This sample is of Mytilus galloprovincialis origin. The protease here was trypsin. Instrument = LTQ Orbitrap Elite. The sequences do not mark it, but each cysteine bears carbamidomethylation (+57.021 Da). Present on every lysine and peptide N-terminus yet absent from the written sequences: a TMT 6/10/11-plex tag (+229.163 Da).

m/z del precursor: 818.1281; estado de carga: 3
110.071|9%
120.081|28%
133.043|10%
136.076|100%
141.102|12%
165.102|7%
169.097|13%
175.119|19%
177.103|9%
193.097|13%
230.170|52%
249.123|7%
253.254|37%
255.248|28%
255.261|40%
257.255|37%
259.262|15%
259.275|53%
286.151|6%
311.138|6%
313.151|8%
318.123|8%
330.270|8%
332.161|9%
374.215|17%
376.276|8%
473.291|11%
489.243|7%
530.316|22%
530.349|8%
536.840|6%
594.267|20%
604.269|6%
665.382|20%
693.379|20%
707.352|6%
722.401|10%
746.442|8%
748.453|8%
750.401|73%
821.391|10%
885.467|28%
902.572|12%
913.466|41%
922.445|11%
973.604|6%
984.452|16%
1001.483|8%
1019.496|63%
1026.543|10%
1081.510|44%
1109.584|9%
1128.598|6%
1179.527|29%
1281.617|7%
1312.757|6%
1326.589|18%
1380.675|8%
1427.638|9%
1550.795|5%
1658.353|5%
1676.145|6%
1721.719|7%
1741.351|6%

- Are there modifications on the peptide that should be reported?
  Yes, the peptide carries deamidation on N4.

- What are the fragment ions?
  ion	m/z
y1 +R	175.119
y3 +AQ	374.215
y4 +D	489.243
y8	984.452
y9 +P	1081.510
y11 +TV	1281.617
y12 +V	1380.675
y14 +AV	1550.795
b4	902.572
b5 +A	973.604
b6 2+ +V	536.840
y2-NH3	286.151
int(PAY)	332.161
imm. F	120.081
imm. Y	136.076
intact tag	230.170

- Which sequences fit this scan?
  KVTN(+0.98)AVVTVPAYFNDAQR
Conf.: good

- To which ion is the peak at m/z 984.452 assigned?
  Peak m/z 984.452 -> y8: the last 8 residues (AYFNDAQR), charge 1+.

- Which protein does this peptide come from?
  Endoplasmic reticulum chaperone BIP (MGAL_10B023961, A0A8B6FZ95), residues 158 to 175; it is shared, with other genes numbering 3.

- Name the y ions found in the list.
  y1, y3, y4, y8, y9, y11, y12 and y14.